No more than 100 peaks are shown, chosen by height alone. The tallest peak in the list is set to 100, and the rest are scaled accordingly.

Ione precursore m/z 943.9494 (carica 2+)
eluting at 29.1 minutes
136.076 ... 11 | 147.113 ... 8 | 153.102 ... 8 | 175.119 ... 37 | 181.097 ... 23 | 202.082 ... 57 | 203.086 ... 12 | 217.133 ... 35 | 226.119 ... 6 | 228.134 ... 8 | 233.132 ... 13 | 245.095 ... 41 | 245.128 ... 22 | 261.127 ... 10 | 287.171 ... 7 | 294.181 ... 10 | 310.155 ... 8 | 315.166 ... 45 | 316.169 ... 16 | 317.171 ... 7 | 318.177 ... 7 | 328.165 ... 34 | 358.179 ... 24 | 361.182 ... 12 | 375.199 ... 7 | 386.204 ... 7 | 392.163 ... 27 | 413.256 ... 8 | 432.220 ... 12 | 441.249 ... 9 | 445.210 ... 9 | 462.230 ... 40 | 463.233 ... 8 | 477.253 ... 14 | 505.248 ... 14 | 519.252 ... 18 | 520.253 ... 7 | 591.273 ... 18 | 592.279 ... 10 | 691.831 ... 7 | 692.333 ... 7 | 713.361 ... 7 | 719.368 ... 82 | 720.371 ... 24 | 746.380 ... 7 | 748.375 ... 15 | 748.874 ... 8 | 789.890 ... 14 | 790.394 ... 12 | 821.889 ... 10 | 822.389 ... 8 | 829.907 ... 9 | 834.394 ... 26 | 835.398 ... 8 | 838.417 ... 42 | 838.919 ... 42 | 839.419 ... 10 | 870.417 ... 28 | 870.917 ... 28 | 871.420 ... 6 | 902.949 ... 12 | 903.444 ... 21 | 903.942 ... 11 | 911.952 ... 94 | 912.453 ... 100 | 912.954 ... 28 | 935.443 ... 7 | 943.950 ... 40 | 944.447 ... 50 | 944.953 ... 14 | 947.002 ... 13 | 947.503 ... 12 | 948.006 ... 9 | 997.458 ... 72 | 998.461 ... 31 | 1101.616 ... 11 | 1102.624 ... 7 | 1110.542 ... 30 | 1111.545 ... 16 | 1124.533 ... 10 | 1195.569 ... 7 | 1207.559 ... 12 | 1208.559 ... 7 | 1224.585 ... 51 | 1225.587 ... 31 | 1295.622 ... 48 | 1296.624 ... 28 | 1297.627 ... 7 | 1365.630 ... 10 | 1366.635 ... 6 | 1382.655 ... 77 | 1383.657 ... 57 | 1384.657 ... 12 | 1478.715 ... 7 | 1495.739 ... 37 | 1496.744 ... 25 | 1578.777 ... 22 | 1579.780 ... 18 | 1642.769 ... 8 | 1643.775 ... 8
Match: FPM(+15.99)LSANIYDKETGER (99%)
Modified residues: oxidation on M3
Chemical formula: C82H127N21O28S
Calculated mass: 1885.8880 Da
Species: Aliivibrio salmonicida
Precursor neutral mass: 1885.884 Da
Assignments:
175.119 → y1
361.182 → y3
462.230 → y4
591.273 → y5
719.368 → y6
834.394 → y7
997.458 → y8
1110.542 → y9
1224.585 → y10
1295.622 → y11
1382.655 → y12
691.831 → y12^2
1495.739 → y13
748.375 → y13^2
1642.769 → y14
821.889 → y14^2
870.417 → y15^2
245.128 → b2
392.163 → b3
505.248 → b4
1207.559 → y10-NH3
1365.630 → y12-NH3
1478.715 → y13-NH3
1578.777 → y14-CH4SO
789.890 → y14-CH4SO^2
838.417 → y15-CH4SO^2
328.165 → b3-CH4SO
441.249 → b4-CH4SO
713.361 → b7-CH4SO
217.133 → a2
477.253 → a4
911.952 → parent-CH4SO^2
935.443 → parent-NH3^2
943.950 → parent^2
228.134 → internal NI
233.132 → internal M(+15.99)L-CO
245.095 → internal PM(+15.99)
261.127 → internal M(+15.99)L
358.179 → internal PM(+15.99)L
386.204 → internal LSAN
445.210 → internal PM(+15.99)LS
136.076 → imm. Y
463.233 → y4 iso1
592.279 → y5 iso1
692.333 → y12^2 iso1
720.371 → y6 iso1
748.874 → y13^2 iso1
790.394 → y14-CH4SO^2 iso1
822.389 → y14^2 iso1
835.398 → y7 iso1
838.919 → y15-CH4SO^2 iso1
839.419 → y15-CH4SO^2 iso2
870.917 → y15^2 iso1
871.420 → y15^2 iso2
912.453 → parent-CH4SO^2 iso1
912.954 → parent-CH4SO^2 iso2
944.447 → parent^2 iso1
944.953 → parent^2 iso2
998.461 → y8 iso1
1111.545 → y9 iso1
1208.559 → y10-NH3 iso1
1225.587 → y10 iso1
1296.624 → y11 iso1
1297.627 → y11 iso2
1366.635 → y12-NH3 iso1
1383.657 → y12 iso1
1384.657 → y12 iso2
1496.744 → y13 iso1
1579.780 → y14-CH4SO iso1
1643.775 → y14 iso1

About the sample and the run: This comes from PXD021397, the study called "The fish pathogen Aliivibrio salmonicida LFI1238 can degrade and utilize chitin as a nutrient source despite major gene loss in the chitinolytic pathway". Organism of origin: Aliivibrio salmonicida LFI1238. The sample: strain: LFI1238; medium: minimal medium with 1% beta-chitin as sole carbon source; time: mid-exponential phase. Digestion: trypsin. Which instrument and fragmentation? Q Exactive and HCD.